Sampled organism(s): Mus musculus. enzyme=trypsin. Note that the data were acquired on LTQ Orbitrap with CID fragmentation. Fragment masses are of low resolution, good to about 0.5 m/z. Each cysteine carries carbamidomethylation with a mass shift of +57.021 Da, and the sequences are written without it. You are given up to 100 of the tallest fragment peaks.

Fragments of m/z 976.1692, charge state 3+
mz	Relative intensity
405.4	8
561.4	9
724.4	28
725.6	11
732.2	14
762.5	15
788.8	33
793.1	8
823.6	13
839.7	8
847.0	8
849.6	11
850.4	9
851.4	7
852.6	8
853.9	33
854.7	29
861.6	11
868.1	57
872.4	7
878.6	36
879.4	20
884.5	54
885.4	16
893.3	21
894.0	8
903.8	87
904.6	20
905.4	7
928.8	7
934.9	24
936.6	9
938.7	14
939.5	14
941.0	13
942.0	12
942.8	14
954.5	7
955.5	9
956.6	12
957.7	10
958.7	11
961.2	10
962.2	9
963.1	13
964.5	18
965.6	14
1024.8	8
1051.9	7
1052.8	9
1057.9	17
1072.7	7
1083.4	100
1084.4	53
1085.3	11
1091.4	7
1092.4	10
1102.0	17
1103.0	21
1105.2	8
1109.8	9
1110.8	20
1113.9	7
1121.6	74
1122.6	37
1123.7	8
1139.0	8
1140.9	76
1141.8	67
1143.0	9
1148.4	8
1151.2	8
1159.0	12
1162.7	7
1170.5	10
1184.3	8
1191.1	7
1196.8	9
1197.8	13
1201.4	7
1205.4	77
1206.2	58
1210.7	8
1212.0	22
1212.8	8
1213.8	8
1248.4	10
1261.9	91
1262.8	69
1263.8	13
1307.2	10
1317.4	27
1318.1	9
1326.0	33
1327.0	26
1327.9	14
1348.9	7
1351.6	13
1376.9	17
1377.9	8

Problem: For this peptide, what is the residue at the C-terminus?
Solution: Residue: arginine (R).

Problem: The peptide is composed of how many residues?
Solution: 25 amino acid residues.

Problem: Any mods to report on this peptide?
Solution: Negative.

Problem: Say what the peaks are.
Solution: 561.4 -> y5, 724.4 -> y6, 823.6 -> y7, 793.1 -> y13++, 849.6 -> y14++, 934.9 -> y16++, 1140.9 -> y20++, 1205.4 -> y21++, 1261.9 -> y22++, 1326.0 -> y23++, 884.5 -> y23+++, 938.7 -> y24+++, 405.4 -> b3, 762.5 -> b6, 1052.8 -> b18++, 1102.0 -> b19++, 1248.4 -> b21++, 1376.9 -> b24++, 954.5 -> b8-H2O, 955.5 -> b8-NH3, 1083.4 -> y9 or y19++, 725.6 -> y6 iso1

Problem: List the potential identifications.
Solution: LYQLEDPLSGILDRDDIFVYEVTGR
Probability: 99%

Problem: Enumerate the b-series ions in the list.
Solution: b3, b6, b18, b19, b21 and b24.